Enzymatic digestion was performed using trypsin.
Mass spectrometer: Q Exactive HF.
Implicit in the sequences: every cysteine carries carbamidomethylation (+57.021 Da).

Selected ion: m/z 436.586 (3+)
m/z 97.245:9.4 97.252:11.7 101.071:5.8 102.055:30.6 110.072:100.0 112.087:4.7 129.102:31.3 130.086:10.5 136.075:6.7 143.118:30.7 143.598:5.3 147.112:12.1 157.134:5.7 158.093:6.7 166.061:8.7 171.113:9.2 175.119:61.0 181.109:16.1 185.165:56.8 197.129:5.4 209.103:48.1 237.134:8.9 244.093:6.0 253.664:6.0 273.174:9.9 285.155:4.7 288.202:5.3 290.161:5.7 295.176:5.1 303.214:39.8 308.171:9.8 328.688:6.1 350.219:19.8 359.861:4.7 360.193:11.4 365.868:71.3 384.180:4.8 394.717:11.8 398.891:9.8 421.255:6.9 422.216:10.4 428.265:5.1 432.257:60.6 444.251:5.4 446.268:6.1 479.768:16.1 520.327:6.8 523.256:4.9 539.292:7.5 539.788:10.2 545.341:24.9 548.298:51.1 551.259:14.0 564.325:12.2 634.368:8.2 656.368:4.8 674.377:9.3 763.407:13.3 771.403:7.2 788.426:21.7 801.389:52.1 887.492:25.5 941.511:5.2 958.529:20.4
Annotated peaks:
m/z 175.119: y1
m/z 303.214: y2
m/z 432.257: y3
m/z 545.341: y4
m/z 273.174: y4^2+
m/z 674.377: y5
m/z 788.426: y6
m/z 394.717: y6^2+
m/z 887.492: y7
m/z 444.251: y7^2+
m/z 958.529: y8
m/z 479.768: y8^2+
m/z 548.298: y9^2+
m/z 365.868: y9^3+
m/z 398.891: y10^3+
m/z 350.219: b3
m/z 421.255: b4
m/z 520.327: b5
m/z 634.368: b6
m/z 763.407: b7
m/z 158.093: y1-17
m/z 143.598: y2-17^2+
m/z 656.368: y5-18
m/z 328.688: y5-18^2+
m/z 771.403: y6-17
m/z 941.511: y8-17
m/z 539.292: y9-18^2+
m/z 539.788: y9-17^2+
m/z 185.165: a2
m/z 143.118: internal AV-28
m/z 171.113: internal AV
m/z 181.109: internal HA-28
m/z 209.103: internal HA
m/z 237.134: internal VH
m/z 244.093: internal NE
m/z 285.155: internal AVN
m/z 308.171: internal VHA
m/z 422.216: internal HAVN
m/z 102.055: Imm-E
m/z 110.072: Imm-H
m/z 112.087: Imm-R-17
Ranking:
1. LVHAVNEIEKR (firm)
Elemental formula: C57H98N18O17 | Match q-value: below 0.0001